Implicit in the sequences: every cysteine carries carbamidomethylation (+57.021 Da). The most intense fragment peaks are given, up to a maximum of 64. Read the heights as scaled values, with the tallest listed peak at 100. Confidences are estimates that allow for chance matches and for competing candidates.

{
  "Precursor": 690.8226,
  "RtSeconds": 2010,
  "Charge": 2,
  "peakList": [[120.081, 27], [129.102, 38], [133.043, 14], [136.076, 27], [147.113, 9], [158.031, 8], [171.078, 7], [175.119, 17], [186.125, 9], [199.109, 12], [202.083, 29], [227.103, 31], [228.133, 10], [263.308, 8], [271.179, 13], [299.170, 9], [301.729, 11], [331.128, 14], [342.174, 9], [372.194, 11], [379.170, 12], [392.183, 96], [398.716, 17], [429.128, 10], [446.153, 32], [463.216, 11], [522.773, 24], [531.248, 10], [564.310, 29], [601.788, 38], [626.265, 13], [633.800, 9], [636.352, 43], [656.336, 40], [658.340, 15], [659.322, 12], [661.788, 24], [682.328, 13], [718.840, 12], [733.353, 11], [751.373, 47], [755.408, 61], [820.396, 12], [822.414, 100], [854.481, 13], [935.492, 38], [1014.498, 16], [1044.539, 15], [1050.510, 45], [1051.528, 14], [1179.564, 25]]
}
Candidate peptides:
- NSEDIADALNYR | 99%
Mass error: -0.8 ppm
Cleavages seen: 8 of 11
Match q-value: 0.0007
Order taken from the database: A8-Y11
Marked peaks:
175.12	y1
636.35	y5
751.37	y6
822.41	y7
935.49	y8
1050.51	y9
1179.56	y10
633.80	y11(2+)
202.08	b2
331.13	b3
446.15	b4
733.35	y6-H2O
429.13	b4-NH3
299.17	internal ALN
136.08	imm Y

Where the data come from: Protein digestion was performed with trypsin. Instrument = LTQ Orbitrap Elite; fragmentation = HCD.